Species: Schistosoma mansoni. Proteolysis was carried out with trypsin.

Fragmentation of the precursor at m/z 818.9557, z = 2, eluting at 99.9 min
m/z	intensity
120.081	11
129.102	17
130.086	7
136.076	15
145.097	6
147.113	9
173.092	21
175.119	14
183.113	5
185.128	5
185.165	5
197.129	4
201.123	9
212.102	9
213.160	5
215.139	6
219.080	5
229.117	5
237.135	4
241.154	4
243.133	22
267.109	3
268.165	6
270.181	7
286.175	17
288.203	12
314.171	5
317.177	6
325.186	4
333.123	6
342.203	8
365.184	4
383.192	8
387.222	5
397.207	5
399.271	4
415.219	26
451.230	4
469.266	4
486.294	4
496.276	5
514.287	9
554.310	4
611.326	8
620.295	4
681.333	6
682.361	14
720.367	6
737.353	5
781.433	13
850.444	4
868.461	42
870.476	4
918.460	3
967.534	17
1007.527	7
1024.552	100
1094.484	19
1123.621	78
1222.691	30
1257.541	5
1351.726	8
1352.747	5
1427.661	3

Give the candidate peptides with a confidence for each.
{"TALEVVGVSVAGHEIR": 0.99}

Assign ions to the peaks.
145.097 is a2, 173.092 is b2, 175.119 is y1, 185.128 is int(AL), 201.123 is int(EV-CO), 215.139 is int(LE-CO), 229.117 is int(EV), 243.133 is int(LE), 267.109 is int(HE), 268.165 is b3-H2O, 286.175 is b3, 288.203 is y2, 314.171 is int(ALE), 342.203 is int(LEV), 387.222 is a4, 397.207 is b4-H2O, 415.219 is b4, 486.294 is a5, 496.276 is b5-H2O, 514.287 is b5, 554.310 is y4, 611.326 is y5, 682.361 is y6, 781.433 is y7, 850.444 is y8-H2O, 868.461 is y8, 967.534 is y9, 1007.527 is y10-NH3, 1024.552 is y10, 1123.621 is y11, 1222.691 is y12, 1351.726 is y13

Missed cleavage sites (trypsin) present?
It has none.